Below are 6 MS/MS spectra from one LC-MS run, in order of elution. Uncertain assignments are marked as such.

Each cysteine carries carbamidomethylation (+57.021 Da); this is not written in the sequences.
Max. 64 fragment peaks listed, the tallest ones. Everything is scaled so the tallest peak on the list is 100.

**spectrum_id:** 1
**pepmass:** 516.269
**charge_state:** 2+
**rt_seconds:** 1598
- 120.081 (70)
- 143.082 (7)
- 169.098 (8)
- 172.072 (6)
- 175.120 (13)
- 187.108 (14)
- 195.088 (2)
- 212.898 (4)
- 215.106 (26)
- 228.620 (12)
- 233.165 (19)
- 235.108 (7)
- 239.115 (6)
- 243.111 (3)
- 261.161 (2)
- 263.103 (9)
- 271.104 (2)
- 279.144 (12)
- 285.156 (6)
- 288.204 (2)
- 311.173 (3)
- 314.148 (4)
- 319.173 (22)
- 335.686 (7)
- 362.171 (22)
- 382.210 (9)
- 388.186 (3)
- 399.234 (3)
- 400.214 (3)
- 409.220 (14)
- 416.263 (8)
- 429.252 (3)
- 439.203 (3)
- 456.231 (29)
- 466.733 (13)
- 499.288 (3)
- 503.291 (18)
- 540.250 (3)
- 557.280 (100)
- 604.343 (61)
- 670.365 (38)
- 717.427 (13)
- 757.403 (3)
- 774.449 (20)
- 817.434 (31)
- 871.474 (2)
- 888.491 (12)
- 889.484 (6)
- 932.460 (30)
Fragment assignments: immonium F 120.08, y1 175.12, a2 187.11, internal HG 195.09, y4^2+ 228.62, internal FI-CO 233.17, internal DF-CO 235.11, internal TH 239.12, internal FI 261.16, internal DF 263.10, y5^2+ 279.14, y3 319.17, y6^2+ 335.69, b3 362.17, y7-H2O^2+ 400.21, y7^2+ 409.22, y4-NH3 439.20, y4 456.23, y8^2+ 466.73, y5-NH3 540.25, y5 557.28, y6 670.37, y7 817.43, y8 932.46
Peptide: VDFITHGSR
Confidence: 99%
Chemical formula: C45H70N14O14
Matched intensity: 67%
Looks chimeric with: AANGLTSGAIR (2+), giving b2 143.08, y2 288.20, b4 314.15, y4 416.26, y5 503.29, y6 604.34, y7 717.43, y8 774.45, y9 888.49

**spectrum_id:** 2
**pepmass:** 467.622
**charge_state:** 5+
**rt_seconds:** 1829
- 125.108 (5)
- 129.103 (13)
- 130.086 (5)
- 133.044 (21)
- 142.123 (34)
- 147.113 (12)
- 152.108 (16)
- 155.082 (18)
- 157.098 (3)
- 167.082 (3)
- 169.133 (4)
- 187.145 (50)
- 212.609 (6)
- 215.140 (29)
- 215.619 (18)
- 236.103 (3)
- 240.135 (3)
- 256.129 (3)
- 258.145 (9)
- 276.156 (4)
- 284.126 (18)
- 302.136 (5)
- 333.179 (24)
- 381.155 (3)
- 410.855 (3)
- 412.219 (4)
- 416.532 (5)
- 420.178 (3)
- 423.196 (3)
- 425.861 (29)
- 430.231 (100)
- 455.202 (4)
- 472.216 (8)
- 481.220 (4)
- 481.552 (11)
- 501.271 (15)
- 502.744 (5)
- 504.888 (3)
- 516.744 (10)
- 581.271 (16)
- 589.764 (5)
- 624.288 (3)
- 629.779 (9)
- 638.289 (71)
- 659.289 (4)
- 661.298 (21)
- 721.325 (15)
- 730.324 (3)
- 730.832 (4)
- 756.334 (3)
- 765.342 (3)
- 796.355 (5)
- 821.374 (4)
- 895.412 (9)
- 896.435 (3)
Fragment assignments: y1-H2O 129.10, y1-NH3 130.09, immonium C(cam) 133.04, y1 147.11, internal PG 155.08, a2 187.15, b2 215.14, y4^2+ 215.62, internal TPG 256.13, y2-H2O 258.15, y2 276.16, internal PGE 284.13, y3 333.18, internal HEN 381.16, y4-H2O 412.22, y8^2+ 423.20, y4 430.23, internal PGYH 455.20, y5 501.27, y6 661.30, y7-H2O 730.32, y14-NH3^2+ 796.36
Peptide: LTPGYHGFHVHENPSCAPGEK
Confidence: 90%
Chemical formula: C103H148N30O31S
Matched intensity: 55%

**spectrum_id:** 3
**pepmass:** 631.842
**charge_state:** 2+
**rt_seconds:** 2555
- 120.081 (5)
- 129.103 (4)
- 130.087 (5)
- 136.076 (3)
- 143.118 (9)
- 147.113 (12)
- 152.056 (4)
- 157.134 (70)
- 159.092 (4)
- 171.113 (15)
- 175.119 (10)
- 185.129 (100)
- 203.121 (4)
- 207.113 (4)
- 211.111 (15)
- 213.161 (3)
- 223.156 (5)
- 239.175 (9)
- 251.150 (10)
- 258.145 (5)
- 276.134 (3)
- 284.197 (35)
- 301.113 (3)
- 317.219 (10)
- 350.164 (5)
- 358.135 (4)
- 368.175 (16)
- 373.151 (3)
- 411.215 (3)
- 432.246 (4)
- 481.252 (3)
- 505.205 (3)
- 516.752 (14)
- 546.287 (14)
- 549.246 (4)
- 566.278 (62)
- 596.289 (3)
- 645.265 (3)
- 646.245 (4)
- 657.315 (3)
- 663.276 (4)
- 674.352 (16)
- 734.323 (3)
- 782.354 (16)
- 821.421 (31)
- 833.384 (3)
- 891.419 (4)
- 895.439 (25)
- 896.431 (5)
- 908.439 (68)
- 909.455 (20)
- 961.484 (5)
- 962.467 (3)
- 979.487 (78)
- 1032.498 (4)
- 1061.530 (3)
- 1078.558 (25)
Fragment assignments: immonium F 120.08, y1-H2O 129.10, y1-NH3 130.09, internal VA-CO 143.12, y1 147.11, a2 157.13, internal VA 171.11, b2 185.13, internal LV 213.16, internal VAS 258.15, internal FQ 276.13, b3 284.20, internal NDA 301.11, y3 317.22, internal QND 358.14, y7^2+ 411.22, y4 432.25, internal FQND 505.21, y5 546.29, y6-NH3 657.32, y6 674.35, y7 821.42, y8-NH3 891.42, y8 908.44, y9-H2O 961.48, y9-NH3 962.47, y9 979.49, y10-NH3 1061.53, y10 1078.56
Peptide: ALVASFQNDAVK
Confidence: 99%
Chemical formula: C56H91N15O18
Matched intensity: 67%
Looks chimeric with: MVHLTDPYMR (2+), giving y1 175.12, b3 368.18, y4 566.28, y6 782.35, y7 895.44, y8 1032.50

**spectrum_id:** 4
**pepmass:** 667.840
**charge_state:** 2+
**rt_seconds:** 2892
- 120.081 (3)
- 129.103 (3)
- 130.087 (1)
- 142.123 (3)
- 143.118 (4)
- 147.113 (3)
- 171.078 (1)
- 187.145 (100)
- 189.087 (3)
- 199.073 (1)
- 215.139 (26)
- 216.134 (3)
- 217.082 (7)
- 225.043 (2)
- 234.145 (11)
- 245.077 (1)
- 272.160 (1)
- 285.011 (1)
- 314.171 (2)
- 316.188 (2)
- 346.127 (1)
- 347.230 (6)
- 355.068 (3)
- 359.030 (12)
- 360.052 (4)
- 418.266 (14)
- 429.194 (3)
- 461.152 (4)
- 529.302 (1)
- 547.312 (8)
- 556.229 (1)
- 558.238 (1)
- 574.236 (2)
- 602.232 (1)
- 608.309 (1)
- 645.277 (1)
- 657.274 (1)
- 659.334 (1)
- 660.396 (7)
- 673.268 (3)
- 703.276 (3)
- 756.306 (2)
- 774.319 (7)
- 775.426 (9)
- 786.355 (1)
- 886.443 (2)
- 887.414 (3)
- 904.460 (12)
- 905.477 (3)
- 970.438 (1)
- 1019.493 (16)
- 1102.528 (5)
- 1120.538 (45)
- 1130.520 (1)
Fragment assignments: y1-H2O 129.10, y1-NH3 130.09, y1 147.11, a2 187.15, internal TD-CO 189.09, internal TD-H2O 199.07, b2 215.14, y2-H2O 216.13, internal TD 217.08, y2 234.15, internal DE 245.08, internal ALS 272.16, internal LEA 314.17, b3 316.19, internal TDE 346.13, y3 347.23, y4 418.27, internal TDED 461.15, y5-H2O 529.30, y5 547.31, y11-H2O^2+ 608.31, b6-H2O 657.27, p-NH3^2+ 659.33, y6 660.40, y7 775.43, y8-H2O 886.44, y8 904.46, b9-H2O 970.44, y9 1019.49, y10-H2O 1102.53, y10 1120.54
Peptide: TLTDEDLEALSK
Confidence: 99%
Chemical formula: C56H95N13O24
Matched intensity: 82%

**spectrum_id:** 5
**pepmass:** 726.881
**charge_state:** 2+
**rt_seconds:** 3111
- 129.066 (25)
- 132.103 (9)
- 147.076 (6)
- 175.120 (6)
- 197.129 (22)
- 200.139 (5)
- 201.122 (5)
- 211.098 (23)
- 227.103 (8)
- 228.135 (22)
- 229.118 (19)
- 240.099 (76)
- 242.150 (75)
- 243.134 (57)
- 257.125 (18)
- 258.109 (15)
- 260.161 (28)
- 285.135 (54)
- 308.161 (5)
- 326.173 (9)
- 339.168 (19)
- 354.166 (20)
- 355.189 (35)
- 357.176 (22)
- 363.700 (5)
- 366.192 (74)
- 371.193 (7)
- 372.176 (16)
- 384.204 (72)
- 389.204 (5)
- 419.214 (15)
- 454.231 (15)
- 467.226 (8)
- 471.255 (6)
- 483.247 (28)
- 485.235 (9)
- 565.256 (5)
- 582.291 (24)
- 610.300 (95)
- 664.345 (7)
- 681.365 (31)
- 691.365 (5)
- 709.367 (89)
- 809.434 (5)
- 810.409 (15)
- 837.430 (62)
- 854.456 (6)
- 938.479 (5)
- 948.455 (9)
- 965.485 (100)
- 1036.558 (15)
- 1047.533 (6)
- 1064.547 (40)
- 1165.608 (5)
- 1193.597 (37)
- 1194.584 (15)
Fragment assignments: y1 132.10, internal VP 197.13, internal VQ-CO 200.14, internal EV-CO 201.12, internal PE 227.10, internal VQ 228.14, internal EV 229.12, internal EQ-H2O 240.10, y2-H2O 242.15, y2-NH3 243.13, internal QQ 257.13, internal EQ 258.11, y2 260.16, b2 285.14, internal VPE-H2O 308.16, internal VPE 326.17, internal EVQ-H2O 339.17, b6^2+ 355.19, internal EVQ 357.18, b3-H2O 366.19, y3-H2O 371.19, y3-NH3 372.18, b3 384.20, y3 389.20, b7^2+ 419.21, internal PEVQ 454.23, b8^2+ 483.25, internal EVQQ 485.24, internal PEVQQ 582.29, b5 610.30, b6 709.37, a7 809.43, b7 837.43, b8-NH3 948.46, b8 965.49, a9 1036.56, b9-NH3 1047.53, b9 1064.55, a10 1165.61, b10 1193.60
Peptide: HFVPEVQQVEQI
Confidence: 99%
Chemical formula: C66H101N17O20
Matched intensity: 87%

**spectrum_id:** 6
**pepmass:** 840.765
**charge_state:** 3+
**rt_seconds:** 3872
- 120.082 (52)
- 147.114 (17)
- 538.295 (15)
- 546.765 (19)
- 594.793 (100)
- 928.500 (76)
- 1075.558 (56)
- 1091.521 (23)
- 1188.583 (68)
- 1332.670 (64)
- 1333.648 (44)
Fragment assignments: immonium F 120.08, y1 147.11, b10^2+ 538.30, y11^2+ 594.79, b9 928.50, b10 1075.56, y10 1091.52, y11 1188.58
Peptide: RPATQFVAGFIGSPPMNMAEATVK
Confidence: 60%
Alternatives: none of these 40%

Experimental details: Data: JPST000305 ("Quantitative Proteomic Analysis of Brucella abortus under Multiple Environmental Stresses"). The material is from Brucella abortus. Conditions of this sample: strain: 104-M; material: cells. Proteolysis: trypsin. Recorded on Q Exactive.